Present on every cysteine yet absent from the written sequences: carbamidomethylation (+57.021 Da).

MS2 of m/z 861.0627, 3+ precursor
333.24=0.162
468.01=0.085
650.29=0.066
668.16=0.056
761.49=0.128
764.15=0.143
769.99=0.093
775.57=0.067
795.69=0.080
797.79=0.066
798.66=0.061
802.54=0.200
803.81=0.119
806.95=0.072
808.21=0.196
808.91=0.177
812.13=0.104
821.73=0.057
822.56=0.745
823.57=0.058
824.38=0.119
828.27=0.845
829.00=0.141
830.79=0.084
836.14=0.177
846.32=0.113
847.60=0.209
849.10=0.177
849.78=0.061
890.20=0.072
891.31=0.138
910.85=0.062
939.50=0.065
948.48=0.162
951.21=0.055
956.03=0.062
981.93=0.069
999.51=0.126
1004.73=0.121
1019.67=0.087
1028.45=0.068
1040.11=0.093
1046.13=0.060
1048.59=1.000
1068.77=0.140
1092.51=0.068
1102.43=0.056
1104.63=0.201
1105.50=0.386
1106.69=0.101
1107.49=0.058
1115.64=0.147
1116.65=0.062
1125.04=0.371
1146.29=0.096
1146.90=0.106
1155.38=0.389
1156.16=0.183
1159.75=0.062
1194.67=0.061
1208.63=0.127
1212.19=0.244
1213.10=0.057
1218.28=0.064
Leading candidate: SALTLSLDSS[Phospho]PKS[Phospho]DEESEVISVK (75%); SALTLSLDS[Phospho]S[Phospho]PKSDEESEVISVK (10%); SALTLSLDS[Phospho]SPKS[Phospho]DEESEVISVK (5%); something else (10%)
Protein: DNA excision repair protein ERCC-6-like (Ercc6l, Q8BHK9)
Residues: 989-1011
Protein's organism: Mus musculus
Observed mass: 2580.166 Da
Peak identities, taking the likeliest candidate: y3 = 333.24 | y7 = 761.49 | y13++ = 764.15 | precursor-H3PO4+++ = 828.27 | b15++ = 846.32 | y14++ = 847.60 | y15++ = 891.31 | b16++ = 910.85 | y16-H2O++ = 939.50 | y16++ = 948.48 | y17-H3PO4++ = 956.03 | y18-H3PO4++ = 999.51 | y17++ = 1004.73 | y9 or b19-H3PO4++ = 1019.67 | y18++ = 1048.59 | b19++ = 1068.77 | b20++ = 1125.04 | y20++ = 1155.38 | y21++ = 1212.19 | b22++ = 1218.28

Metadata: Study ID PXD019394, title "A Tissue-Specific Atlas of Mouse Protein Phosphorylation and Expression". Sample organism: Mus musculus. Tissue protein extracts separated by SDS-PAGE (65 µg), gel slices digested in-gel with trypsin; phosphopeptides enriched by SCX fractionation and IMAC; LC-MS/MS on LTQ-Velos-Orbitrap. Recorded for this sample: run type: fraction series; material: testis; extract: phosphopeptides, SCX-IMAC enrichment; fraction: 5. For digestion, trypsin was used. These are CID spectra. Low-resolution MS/MS; allow 0.5 m/z on fragment masses.